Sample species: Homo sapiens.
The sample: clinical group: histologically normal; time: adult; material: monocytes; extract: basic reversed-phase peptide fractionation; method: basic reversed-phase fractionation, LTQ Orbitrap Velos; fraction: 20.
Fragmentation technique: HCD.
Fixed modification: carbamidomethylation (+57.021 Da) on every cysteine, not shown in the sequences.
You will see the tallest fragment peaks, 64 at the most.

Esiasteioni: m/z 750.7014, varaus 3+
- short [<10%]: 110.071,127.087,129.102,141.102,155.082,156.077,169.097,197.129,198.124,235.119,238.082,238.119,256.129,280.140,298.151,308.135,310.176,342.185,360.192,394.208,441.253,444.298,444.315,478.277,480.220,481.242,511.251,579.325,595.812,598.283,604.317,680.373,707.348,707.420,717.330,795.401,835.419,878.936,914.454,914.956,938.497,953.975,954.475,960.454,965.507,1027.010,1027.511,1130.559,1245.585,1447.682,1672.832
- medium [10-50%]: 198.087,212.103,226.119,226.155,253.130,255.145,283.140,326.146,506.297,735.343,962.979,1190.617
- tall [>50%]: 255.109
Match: [+43.0058]-GPGAPASPSASHPQGLDTTPKPH
Chance of being right: 99%
Modified residues: carbamylation on the N-terminus | Monoisotopic mass: 2249.0825 Da | Precursor error: -0.1 ppm | Explained intensity: 77% | Cleavages seen: 14 of 22 | Source protein: Rho GTPase-activating protein 4 (ARHGAP4, P98171) | Species: Homo sapiens | Precursor neutral mass: 2249.082 Da | Residues whose order the peaks leave open: G1-P2, P8-H12, P13-Q14, G15-L16, P20-K21
Identified fragments:
156.077	y1
253.130	y2
478.277	y4
579.325	y5
680.373	y6
795.401	y7
965.507	y9
1190.617	y11
595.812	y11(2+)
835.419	y16(2+)
878.936	y17(2+)
914.454	y18(2+)
962.979	y19(2+)
1027.010	y21(2+)
198.087	b2
255.109	b3
326.146	b4
235.119	y2-18
953.975	y19-18(2+)
954.475	y19-17(2+)
308.135	b4-18
298.151	a4
127.087	int. PG-28
141.102	int. AP-28
155.082	int. PG
169.097	int. AP
198.124	int. PQ-28
226.119	int. PQ
226.155	int. PK
238.119	int. PAS-18
256.129	int. PAS
283.140	int. PQG
394.208	int. PGAPA
480.220	int. PSASH
481.242	int. PGAPAS
511.251	int. PQGLD
110.071	imm H
914.956	y18(2+) iso1
1027.511	y21(2+) iso1